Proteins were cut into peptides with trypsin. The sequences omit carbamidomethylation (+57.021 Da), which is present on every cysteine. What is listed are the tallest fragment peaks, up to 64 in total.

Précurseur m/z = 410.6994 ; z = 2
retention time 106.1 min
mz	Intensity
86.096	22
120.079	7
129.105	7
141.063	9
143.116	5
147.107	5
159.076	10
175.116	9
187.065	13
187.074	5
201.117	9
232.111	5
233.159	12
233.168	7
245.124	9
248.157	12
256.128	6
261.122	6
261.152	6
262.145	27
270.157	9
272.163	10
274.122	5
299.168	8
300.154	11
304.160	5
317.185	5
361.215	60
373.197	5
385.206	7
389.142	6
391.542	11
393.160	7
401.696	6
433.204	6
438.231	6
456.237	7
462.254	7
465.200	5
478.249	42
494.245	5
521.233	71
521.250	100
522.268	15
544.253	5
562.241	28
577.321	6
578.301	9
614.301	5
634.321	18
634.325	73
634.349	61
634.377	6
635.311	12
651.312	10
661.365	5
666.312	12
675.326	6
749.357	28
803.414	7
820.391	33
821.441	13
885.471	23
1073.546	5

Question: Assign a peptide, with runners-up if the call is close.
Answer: ADLCVSR (confidence 0.98)

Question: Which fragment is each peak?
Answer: 521.250 (y4) | 634.325 (y5) | 361.215 (y3) | 820.391 (parent) | 749.357 (y6) | 262.145 (y2) | 86.096 (imm(L/I)) | 300.154 (b3) | 159.076 (a2) | 272.163 (a3) | 175.116 (y1) | 245.124 (y2-NH3) | 401.696 (parent-H2O++) | 187.074 (b2)